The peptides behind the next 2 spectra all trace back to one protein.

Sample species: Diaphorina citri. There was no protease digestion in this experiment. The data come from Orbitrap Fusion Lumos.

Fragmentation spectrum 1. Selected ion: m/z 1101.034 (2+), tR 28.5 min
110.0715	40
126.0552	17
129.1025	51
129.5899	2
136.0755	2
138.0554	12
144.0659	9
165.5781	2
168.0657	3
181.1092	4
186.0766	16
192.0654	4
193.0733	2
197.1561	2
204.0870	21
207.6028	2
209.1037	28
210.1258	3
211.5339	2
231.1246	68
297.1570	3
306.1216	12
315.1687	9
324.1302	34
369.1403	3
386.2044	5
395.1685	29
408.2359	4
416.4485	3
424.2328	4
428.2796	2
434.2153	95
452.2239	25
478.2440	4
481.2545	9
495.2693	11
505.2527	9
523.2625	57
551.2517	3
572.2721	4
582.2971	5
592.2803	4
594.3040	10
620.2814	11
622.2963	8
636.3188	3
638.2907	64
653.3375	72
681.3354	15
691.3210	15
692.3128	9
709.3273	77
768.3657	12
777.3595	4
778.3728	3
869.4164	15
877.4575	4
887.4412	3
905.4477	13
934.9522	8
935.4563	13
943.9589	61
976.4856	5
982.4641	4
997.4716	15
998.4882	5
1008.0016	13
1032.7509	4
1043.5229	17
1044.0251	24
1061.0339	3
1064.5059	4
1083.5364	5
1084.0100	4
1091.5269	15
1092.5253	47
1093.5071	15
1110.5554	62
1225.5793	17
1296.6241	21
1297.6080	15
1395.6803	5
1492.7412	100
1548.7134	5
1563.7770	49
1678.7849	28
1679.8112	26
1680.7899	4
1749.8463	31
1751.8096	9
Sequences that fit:
- DAKHADAPVADLQTDATSRYG-[Amidated] [0.99]
Ions assigned:
m/z 110.0715: Imm-H
m/z 136.0755: Imm-Y
m/z 181.1092: internal HA-CO
m/z 209.1037: internal HA
m/z 297.1570: b3-H2O
m/z 315.1687: b3
m/z 324.1302: internal HAD
m/z 395.1685: internal HADA
m/z 408.2359: internal AKHA
m/z 424.2328: a4
m/z 434.2153: b4-H2O
m/z 452.2239: b4
m/z 481.2545: y4
m/z 495.2693: a5
m/z 505.2527: b5-H2O
m/z 523.2625: b5
m/z 582.2971: y5
m/z 620.2814: b6-H2O
m/z 636.3188: y6-NH3
m/z 638.2907: b6
m/z 653.3375: y6
m/z 681.3354: a7
m/z 691.3210: b7-H2O
m/z 709.3273: b7
m/z 768.3657: y7
m/z 869.4164: y8
m/z 877.4575: a9
m/z 887.4412: b9-H2O
m/z 905.4477: b9
m/z 934.9522: y18-H2O^2
m/z 935.4563: y18-H2O^2 13C
m/z 943.9589: y18^2
m/z 976.4856: b10
m/z 997.4716: y9
m/z 1008.0016: y19^2
m/z 1043.5229: y20^2
m/z 1044.0251: y20^2 13C
m/z 1091.5269: b11
m/z 1092.5253: p-NH3^2
m/z 1110.5554: y10
m/z 1225.5793: y11
m/z 1296.6241: y12
m/z 1395.6803: y13
m/z 1492.7412: y14
m/z 1548.7134: b15
m/z 1563.7770: y15
m/z 1678.7849: y16
m/z 1749.8463: y17

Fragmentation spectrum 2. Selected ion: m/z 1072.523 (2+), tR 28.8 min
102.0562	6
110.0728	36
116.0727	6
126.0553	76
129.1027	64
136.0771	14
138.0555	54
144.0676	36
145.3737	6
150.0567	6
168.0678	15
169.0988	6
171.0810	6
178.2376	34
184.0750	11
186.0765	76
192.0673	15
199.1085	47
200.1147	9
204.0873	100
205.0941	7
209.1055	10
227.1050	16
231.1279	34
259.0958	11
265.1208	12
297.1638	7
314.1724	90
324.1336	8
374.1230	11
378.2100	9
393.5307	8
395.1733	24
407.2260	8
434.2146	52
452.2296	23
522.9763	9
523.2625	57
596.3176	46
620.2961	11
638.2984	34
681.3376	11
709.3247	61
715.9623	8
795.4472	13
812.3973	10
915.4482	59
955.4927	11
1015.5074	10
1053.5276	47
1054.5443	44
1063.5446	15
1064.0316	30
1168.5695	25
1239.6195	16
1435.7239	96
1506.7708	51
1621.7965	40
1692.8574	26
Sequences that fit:
- DAKHADAPVADLQTDATSRY-[Amidated] [0.99]
Ions assigned:
m/z 110.0728: Imm-H
m/z 136.0771: Imm-Y
m/z 169.0988: internal AP
m/z 209.1055: internal HA
m/z 297.1638: b3-H2O
m/z 324.1336: internal HAD
m/z 395.1733: internal HADA
m/z 434.2146: b4-H2O
m/z 452.2296: b4
m/z 523.2625: b5
m/z 596.3176: y5
m/z 620.2961: y11^2
m/z 638.2984: b6
m/z 681.3376: a7
m/z 709.3247: b7
m/z 812.3973: y7
m/z 915.4482: y17^2
m/z 1053.5276: y9
m/z 1063.5446: p-H2O^2
m/z 1064.0316: p-NH3^2
m/z 1168.5695: y10
m/z 1239.6195: y11
m/z 1435.7239: y13
m/z 1506.7708: y14
m/z 1621.7965: y15
m/z 1692.8574: y16

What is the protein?
Keratin-associated protein 19-2-like isoform X1 (LOC103514844, A0A1S4EIP7).

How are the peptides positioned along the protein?
DAKHADAPVADLQTDATSRY (31-50), DAKHADAPVADLQTDATSRYG (31-51).

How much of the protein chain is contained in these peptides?
covered=21; length=238 residues; coverage=9%